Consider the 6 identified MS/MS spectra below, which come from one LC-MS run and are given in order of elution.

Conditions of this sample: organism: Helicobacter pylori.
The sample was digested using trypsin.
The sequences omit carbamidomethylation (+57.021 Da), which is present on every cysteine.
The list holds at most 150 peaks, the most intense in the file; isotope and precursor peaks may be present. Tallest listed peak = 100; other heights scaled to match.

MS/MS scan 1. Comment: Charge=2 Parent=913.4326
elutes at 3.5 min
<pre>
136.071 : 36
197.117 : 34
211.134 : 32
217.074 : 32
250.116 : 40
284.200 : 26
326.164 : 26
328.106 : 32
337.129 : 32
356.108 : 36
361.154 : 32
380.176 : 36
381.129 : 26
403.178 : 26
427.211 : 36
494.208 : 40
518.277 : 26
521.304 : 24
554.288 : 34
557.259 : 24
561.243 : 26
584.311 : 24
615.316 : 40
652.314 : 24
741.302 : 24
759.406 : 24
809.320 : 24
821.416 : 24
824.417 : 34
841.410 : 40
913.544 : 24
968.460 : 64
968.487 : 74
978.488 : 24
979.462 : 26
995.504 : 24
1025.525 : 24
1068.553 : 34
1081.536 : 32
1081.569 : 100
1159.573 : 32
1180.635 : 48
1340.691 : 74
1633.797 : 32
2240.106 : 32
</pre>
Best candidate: NNGSICVIGSFQNIFR
P(correct): 90%
Modifications: only the fixed ones
Chemical formula: C79H124N24O24S
Theoretical neutral mass: 1824.8941 Da
Precursor mass error: -23.8 ppm
Bonds covered: 4 of 15
Assigned peaks:
ion	m/z
int. SIC	361.154
y(8)	968.487
y(9)	1081.569
y(10)	1180.635
y(11)	1340.691
b(15)-18	1633.797

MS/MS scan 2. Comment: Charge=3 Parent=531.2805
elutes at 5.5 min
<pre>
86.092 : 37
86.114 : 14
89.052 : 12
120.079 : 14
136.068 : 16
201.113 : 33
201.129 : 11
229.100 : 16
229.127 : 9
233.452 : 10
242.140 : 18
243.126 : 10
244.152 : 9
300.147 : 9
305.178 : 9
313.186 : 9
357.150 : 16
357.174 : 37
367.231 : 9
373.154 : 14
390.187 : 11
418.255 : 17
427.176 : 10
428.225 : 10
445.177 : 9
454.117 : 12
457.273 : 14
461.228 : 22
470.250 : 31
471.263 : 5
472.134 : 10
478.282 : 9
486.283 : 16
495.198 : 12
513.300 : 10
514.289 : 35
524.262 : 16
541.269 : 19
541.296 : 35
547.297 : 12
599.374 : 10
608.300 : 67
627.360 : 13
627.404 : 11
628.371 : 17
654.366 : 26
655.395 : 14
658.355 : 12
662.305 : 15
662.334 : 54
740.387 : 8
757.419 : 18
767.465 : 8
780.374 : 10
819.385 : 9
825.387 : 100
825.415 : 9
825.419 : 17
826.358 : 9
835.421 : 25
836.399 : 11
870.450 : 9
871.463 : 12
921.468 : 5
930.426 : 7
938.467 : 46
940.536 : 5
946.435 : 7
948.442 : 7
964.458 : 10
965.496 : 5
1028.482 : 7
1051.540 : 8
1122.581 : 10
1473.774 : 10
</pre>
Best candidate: DIQIAILYDELSAK
P(correct): 90%
Modifications: none
Chemical formula: C72H118N16O24
Theoretical neutral mass: 1590.8505 Da
Precursor mass error: -19.3 ppm
Bonds covered: 9 of 13
Assigned peaks:
ion	m/z
y(3)	305.178
int. QIA	313.186
b(3)	357.174
y(4)	418.255
y(8)-17^2	461.228
b(4)	470.250
a(5)	513.300
b(5)-17	524.262
b(5)	541.296
y(5)	547.297
b(6)	654.366
y(6)	662.334
b(7)	767.465
y(7)	825.387
y(8)-17	921.468
y(8)	938.467
y(9)	1051.540
y(10)	1122.581

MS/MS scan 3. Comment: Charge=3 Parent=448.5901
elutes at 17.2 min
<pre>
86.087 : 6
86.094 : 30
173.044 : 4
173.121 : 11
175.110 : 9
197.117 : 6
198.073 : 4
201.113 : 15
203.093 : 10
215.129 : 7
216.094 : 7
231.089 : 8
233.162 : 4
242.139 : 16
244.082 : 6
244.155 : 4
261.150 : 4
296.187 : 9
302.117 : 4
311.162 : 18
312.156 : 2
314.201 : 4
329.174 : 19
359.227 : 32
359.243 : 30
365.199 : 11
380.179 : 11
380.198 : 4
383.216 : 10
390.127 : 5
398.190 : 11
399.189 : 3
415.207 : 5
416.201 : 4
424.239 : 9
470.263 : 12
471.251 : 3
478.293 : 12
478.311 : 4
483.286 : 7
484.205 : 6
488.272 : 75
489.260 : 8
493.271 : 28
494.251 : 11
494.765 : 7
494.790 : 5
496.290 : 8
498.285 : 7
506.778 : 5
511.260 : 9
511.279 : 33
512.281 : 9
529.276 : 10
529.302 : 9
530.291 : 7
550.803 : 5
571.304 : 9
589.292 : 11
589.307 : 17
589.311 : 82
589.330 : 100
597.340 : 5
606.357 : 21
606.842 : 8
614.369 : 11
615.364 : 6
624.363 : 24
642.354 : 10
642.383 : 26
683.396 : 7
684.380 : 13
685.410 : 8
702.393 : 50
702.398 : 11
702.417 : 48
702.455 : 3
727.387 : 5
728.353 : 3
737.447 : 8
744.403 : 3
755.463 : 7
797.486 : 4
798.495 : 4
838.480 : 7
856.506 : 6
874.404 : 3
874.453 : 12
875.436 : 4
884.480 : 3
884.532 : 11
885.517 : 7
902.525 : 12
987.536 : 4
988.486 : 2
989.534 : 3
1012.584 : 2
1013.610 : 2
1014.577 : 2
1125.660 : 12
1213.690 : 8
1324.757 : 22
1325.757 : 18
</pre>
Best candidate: LSIQSILTEALR
P(correct): 99%
Modifications: none
Chemical formula: C59H106N16O19
Theoretical neutral mass: 1342.7820 Da
Precursor mass error: -24.9 ppm
Bonds covered: 7 of 11
Assigned peaks:
ion	m/z
imm(L/I)	86.094
b(3)	314.201
y(3)	359.243
y(4)-18	470.263
y(4)-17	471.251
b(5)-18	511.279
b(5)-18 isotope	512.281
b(5)	529.302
y(5)	589.330
y(11)-18^2	606.842
b(6)-18	624.363
b(6)	642.383
y(6)	702.417
b(7)-18	737.447
b(7)	755.463
y(7)-18	797.486
y(7)-18 isotope	798.495
b(8)	856.506
y(8)-18	884.532
y(8)-17	885.517
y(8)	902.525
y(9)-18	1012.584
y(10)-18	1125.660
y(11)-17	1213.690

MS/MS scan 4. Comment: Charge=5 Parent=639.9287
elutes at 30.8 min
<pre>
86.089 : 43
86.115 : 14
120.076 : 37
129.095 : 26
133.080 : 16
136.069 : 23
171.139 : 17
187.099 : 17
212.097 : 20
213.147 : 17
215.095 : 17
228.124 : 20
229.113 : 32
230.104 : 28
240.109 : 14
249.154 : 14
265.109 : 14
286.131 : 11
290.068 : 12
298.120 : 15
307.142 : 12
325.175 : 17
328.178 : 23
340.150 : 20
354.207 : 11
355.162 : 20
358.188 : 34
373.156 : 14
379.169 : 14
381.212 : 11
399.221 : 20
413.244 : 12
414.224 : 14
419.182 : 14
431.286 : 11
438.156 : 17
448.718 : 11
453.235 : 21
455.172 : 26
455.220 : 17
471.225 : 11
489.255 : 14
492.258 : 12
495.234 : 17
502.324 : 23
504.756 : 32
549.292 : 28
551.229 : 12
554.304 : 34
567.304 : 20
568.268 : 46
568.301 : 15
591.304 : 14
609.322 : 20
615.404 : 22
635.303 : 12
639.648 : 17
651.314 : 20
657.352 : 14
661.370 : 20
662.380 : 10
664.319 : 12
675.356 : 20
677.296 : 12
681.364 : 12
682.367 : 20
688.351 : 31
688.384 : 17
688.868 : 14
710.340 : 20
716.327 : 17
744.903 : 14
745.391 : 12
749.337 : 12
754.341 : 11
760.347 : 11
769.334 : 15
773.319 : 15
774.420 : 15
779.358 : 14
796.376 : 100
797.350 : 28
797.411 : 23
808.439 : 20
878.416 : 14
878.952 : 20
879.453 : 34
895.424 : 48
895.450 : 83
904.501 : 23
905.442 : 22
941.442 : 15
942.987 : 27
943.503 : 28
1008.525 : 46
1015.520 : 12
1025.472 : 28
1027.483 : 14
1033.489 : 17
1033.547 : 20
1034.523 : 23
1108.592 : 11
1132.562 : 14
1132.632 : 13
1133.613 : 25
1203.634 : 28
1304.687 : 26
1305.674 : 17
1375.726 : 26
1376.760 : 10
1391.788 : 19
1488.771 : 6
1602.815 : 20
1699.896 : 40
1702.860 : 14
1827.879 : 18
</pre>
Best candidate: (ac)-MDQEILDVLIVGAGPGGIATAVECEIAGVKK
P(correct): 90%
Modifications: acetylation on the N-terminus
Chemical formula: C139H235N35O46S2
Theoretical neutral mass: 3194.6567 Da
Precursor mass error: -15.5 ppm
Bonds covered: 12 of 30
Assigned peaks:
ion	m/z
y(5)	502.324
y(17)^3	567.304
y(6)	615.404
y(13)^2	688.351
y(14)^2	744.903
b(6)-18	754.341
y(18)^2	878.952
y(18)^2 isotope	879.453
y(8)	904.501
y(20)^2	942.987
y(9)-18	1015.520
y(9)	1033.547
y(11)	1203.634
y(12)	1304.687
y(13)	1375.726
y(16)	1602.815
y(17)	1699.896

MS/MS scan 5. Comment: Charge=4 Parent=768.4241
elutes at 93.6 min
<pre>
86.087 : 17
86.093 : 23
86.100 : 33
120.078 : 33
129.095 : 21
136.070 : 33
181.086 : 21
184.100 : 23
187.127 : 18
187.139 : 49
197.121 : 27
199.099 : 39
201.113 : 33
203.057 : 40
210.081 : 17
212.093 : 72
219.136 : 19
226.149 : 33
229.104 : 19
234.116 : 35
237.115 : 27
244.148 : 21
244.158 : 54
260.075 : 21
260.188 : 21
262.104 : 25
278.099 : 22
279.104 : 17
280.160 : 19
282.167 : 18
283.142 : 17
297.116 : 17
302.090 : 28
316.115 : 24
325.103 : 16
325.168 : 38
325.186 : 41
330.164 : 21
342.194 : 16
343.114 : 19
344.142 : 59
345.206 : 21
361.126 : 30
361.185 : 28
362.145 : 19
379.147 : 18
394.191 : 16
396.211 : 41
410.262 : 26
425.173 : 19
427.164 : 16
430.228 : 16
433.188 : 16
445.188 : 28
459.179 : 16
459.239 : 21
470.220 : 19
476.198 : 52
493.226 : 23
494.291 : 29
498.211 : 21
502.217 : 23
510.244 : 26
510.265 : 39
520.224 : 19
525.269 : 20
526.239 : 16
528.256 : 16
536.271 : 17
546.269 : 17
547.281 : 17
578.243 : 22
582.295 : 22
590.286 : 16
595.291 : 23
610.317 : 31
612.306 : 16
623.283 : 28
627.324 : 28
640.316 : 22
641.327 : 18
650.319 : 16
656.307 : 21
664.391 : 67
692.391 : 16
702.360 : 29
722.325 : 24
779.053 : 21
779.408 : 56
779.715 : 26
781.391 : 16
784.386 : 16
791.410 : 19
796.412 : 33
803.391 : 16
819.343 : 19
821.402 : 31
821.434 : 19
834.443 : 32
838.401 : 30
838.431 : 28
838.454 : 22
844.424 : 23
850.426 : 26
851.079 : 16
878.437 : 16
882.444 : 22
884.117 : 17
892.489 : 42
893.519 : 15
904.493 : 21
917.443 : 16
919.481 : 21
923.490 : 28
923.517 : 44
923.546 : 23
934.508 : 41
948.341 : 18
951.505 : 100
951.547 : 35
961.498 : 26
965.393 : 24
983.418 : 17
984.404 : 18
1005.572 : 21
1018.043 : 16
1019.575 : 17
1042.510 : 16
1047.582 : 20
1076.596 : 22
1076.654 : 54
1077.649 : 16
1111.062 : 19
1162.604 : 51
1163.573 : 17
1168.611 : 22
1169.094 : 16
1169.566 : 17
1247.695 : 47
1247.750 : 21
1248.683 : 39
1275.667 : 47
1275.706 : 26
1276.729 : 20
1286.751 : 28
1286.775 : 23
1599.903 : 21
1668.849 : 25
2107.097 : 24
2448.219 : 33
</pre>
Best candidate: DLIERPNIPNIPNIANPIAIIDGISFIK
P(correct): 90%
Modifications: none
Chemical formula: C141H232N36O40
Theoretical neutral mass: 3069.7227 Da
Precursor mass error: -18.0 ppm
Bonds covered: 10 of 27
Assigned peaks:
ion	m/z
imm(L/I)	86.093
imm(F)	120.078
b(3)	342.194
y(4)	494.291
b(5)-17	610.317
y(6)	664.391
y(13)-17^2	692.391
b(7)-17	821.402
b(7)	838.431
b(8)-17	934.508
b(8)	951.505
y(10)	1076.654
y(10) isotope	1077.649
b(10)	1162.604
a(11)	1247.695
b(11)	1275.706
y(12)	1286.775
b(14)	1599.903

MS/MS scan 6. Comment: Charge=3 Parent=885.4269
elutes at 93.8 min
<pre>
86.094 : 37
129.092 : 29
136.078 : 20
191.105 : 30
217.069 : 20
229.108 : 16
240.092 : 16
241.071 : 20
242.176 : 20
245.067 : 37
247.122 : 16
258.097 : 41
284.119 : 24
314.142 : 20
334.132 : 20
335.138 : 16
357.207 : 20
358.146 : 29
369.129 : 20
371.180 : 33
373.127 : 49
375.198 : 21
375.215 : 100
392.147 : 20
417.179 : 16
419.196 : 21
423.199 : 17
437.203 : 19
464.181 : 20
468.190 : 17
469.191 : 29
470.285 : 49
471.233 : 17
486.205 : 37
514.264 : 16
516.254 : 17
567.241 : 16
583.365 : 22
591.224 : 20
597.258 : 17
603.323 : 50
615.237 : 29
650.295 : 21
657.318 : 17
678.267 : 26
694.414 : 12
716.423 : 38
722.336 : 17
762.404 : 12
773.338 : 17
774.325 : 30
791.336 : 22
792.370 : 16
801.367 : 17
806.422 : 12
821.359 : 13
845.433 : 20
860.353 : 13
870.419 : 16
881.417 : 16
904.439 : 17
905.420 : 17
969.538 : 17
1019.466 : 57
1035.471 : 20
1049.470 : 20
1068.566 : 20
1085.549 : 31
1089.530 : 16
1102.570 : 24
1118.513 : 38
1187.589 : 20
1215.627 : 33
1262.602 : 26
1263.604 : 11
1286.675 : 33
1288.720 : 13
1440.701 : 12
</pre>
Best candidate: AFDEQSLLDVSYALEQELDLKLD
P(correct): 90%
Modifications: none
Chemical formula: C118H184N26O43
Theoretical neutral mass: 2653.3011 Da
Precursor mass error: -15.9 ppm
Bonds covered: 11 of 22
Assigned peaks:
ion	m/z
imm(L/I)	86.094
imm(Y)	136.078
b(3)	334.132
y(3)-18	357.207
y(3)	375.215
y(5)	603.323
b(6)	678.267
y(6)	716.423
b(7)-18	773.338
b(7)-17	774.325
b(8)	904.439
b(9)	1019.466
y(9)-17	1085.549
y(9)	1102.570
b(10)	1118.513
y(10)	1215.627
y(11)	1286.675